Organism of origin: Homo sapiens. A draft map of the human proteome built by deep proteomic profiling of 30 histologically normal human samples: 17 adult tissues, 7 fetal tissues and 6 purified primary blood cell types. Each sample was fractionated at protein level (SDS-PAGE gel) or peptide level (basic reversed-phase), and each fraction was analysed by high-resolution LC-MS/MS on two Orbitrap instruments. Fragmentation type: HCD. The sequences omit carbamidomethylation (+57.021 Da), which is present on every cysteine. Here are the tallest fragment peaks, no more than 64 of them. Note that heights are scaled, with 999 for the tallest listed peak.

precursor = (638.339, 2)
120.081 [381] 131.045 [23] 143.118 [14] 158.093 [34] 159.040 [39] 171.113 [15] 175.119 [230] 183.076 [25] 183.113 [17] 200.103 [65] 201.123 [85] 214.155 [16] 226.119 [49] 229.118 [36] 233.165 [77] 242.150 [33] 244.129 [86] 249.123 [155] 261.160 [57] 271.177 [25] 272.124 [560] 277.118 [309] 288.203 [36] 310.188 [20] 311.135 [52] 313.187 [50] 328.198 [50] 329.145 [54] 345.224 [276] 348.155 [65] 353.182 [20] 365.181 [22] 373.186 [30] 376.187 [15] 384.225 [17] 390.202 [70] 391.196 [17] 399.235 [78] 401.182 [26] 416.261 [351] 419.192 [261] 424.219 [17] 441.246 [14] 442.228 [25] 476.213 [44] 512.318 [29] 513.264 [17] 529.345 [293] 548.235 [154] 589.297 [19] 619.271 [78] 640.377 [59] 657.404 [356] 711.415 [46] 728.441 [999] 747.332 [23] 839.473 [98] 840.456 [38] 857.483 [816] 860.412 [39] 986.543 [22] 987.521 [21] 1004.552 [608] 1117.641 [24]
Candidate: (carb)-DIFEAQIAGLR, probability 0.99
Formula: C56H90N16O18; Share of listed intensity explained: 95%; Cleavages seen: 10 of 10; Source protein: Keratin, type II cytoskeletal 7 (KRT7, P08729); Residues: 139-149; Taxon: Homo sapiens; Stretches of unproven order: none
Ion assignments:
120.081,F immonium
131.045,a1
143.118,internal-GL-28
158.093,y1-17
159.040,b1
171.113,internal-GL
175.119,y1
200.103,internal-AQ
214.155,internal-QI-28
233.165,internal-IF-28
242.150,internal-QI
244.129,a2
249.123,internal-FE-28
261.160,internal-IF
271.177,y2-17
272.124,b2
277.118,internal-FE
288.203,y2
311.135,internal-EAQ-18
313.187,internal-AQI
328.198,y3-17
329.145,internal-EAQ
345.224,y3
348.155,internal-FEA
384.225,internal-AQIA
390.202,internal-IFE
391.196,a3
399.235,y4-17
401.182,b3-18
416.261,y4
419.192,b3
442.228,internal-EAQI
476.213,internal-FEAQ
512.318,y5-17
529.345,y5
548.235,b4
619.271,b5
640.377,y6-17
657.404,y6
711.415,y7-17
728.441,y7
747.332,b6
839.473,y8-18
840.456,y8-17
857.483,y8
860.412,b7
986.543,y9-18
987.521,y9-17
1004.552,y9
1117.641,y10